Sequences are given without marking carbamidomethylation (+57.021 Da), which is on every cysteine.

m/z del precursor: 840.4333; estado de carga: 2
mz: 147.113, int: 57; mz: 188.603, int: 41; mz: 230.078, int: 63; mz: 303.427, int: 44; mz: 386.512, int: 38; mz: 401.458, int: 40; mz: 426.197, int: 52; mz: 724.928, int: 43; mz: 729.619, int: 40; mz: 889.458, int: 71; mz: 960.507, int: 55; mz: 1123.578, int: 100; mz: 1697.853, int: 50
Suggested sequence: DNLTLYANAVNKTDK, good, 90%
Molecular formula: C72H118N20O26 | Mass error: -0.3 ppm | Source protein: Iron(III) dicitrate transporter binding lipoprotein (BATR1942_01785, A0ABN3Z772) | Organism: Bacillus atrophaeus | Neutral mass: 1678.852 Da | Order not shown by the fragments: D1-N2, L3-L5, N8-D14
Annotation: [(147.113, "y1"), (230.078, "b2"), (426.197, "b4-H2O"), (889.458, "y8"), (960.507, "y9"), (1123.578, "y10")]

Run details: Organism(s): Bacillus atrophaeus ATCC 9372. The sample: strain: ATCC 9372; material: spores; extract: SDS-PAGE single band, trypsin digest. Peptides were produced with trypsin as the protease. Spectra from Q Exactive HF.